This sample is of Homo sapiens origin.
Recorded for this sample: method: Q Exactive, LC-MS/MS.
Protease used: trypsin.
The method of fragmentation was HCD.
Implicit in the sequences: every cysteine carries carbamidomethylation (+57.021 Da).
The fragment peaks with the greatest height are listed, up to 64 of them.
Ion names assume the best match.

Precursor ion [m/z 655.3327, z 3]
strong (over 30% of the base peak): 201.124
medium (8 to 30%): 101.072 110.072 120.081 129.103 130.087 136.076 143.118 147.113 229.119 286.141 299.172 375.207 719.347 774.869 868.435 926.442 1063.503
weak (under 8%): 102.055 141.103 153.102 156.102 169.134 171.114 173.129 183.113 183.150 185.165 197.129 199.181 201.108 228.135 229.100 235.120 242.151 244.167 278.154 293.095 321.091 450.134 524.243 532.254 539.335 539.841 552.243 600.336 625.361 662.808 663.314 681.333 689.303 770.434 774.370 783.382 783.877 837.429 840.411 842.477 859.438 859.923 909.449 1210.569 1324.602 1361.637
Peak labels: y1 (147.11); y2 (278.15); y3 (375.21); y8 (926.44); y9 (1063.50); y9^2 (532.25); y11 (1324.60); y11^2 (662.81); y12^2 (719.35); y13^2 (783.38); y15^2 (868.44); b2 (229.12); b3 (286.14); y1-18 (129.10); y1-17 (130.09); y13-18^2 (774.37); y13-17^2 (774.87); y15-18^2 (859.44); y15-17^2 (859.92); a2 (201.12); internal IG-28 (143.12); internal IG (171.11); internal PM-28 (201.11); internal IN (228.14); internal PM (229.10); internal HP (235.12); internal LQ (242.15); internal GLQ (299.17); immonium Q (101.07); immonium E (102.06); immonium H (110.07); immonium F (120.08); y11^2 isotope (663.31)
Sequences that fit:
#1 DIGLQINFHGDELHPMK: very strong
PTMs: none
Formula: C87H134N24O26S
Intensity explained: 74%
Bond coverage: 10 of 16
From protein: Probable imidazolonepropionase (AMDHD1, Q96NU7)
Residues: 252-268
Organism: Homo sapiens
Stretches of unproven order: D1-I2, N7-F8, G10-H14